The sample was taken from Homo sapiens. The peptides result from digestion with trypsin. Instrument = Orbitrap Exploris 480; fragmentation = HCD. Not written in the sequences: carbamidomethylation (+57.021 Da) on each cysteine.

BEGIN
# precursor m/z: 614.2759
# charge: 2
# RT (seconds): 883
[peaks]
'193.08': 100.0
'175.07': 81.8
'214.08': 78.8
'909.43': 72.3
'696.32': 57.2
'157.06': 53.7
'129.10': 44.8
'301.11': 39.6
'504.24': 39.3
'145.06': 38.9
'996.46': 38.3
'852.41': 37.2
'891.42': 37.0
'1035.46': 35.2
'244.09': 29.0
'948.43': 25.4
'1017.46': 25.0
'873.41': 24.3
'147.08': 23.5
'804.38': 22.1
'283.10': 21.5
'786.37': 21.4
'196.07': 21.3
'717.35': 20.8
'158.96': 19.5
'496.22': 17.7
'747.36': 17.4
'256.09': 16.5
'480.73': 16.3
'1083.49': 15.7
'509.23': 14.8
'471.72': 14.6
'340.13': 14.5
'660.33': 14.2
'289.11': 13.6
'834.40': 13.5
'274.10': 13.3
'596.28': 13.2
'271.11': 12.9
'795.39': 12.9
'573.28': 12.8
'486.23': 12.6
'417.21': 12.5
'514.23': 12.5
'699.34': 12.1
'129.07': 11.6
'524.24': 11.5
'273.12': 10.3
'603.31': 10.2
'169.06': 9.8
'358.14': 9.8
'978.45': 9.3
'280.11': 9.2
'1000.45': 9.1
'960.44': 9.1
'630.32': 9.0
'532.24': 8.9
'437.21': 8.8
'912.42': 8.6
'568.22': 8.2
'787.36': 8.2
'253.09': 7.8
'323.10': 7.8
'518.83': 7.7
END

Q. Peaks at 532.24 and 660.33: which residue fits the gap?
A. The gap comes to 128.09. The residue that fits is lysine (K), residue mass 128.09.

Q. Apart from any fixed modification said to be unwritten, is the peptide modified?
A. No modification to report.

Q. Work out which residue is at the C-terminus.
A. Serine, symbol S.

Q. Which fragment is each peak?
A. 193.08 (y2 +SS), 280.11 (y3 +S), 568.22 (y7), 696.32 (y8 +K), 795.39 (y9 +V), 852.41 (y10 +G), 909.43 (y11 +G), 996.46 (y12 +S), 1083.49 (y13 +S), 145.06 (b2 +GS), 532.24 (b7), 660.33 (b8 +K), 747.36 (b9 +S), 834.40 (b10 +S), 891.42 (b11 +G), 948.43 (b12 +G), 1035.46 (b13 +S), 175.07 (y2-H2O), 978.45 (y12-H2O), 214.08 (b3-H2O), 301.11 (b4-H2O), 358.14 (b5-H2O), 514.23 (b7-H2O), 873.41 (b11-H2O), 437.21 (b11-H2O(2+)), 1017.46 (b13-H2O), 509.23 (b13-H2O(2+)), 504.24 (a7), 289.11 (SSGG internal)

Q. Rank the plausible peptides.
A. GSSSGGVKSSGGSSS
ID confidence: 99%